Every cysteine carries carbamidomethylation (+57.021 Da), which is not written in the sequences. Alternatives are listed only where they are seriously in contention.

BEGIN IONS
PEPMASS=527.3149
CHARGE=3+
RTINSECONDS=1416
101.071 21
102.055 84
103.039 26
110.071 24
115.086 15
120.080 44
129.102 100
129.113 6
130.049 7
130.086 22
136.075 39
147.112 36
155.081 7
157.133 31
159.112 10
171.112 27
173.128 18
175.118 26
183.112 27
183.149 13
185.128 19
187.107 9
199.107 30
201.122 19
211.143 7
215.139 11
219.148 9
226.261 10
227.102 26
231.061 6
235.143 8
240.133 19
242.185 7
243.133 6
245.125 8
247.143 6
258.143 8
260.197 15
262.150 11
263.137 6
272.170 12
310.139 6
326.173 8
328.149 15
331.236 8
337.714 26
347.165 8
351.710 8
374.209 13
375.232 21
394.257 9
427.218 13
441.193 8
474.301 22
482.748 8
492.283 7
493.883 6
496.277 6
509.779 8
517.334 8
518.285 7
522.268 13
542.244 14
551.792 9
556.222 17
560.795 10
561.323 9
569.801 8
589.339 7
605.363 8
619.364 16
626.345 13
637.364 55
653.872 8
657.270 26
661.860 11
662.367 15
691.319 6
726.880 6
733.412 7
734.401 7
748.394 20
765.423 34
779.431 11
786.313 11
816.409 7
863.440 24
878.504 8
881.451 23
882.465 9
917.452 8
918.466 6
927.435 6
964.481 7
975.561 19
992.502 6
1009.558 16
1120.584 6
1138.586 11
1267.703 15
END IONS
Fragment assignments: none made
Interpretation: no reliable match
Measured neutral mass: 1578.923 Da

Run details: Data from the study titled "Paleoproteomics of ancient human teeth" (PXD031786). The biological material was derived from Homo sapiens. Sample conditions: material: ancient tooth. Proteins were digested with trypsin. Tandem mass spectra were obtained on Orbitrap Exploris 480.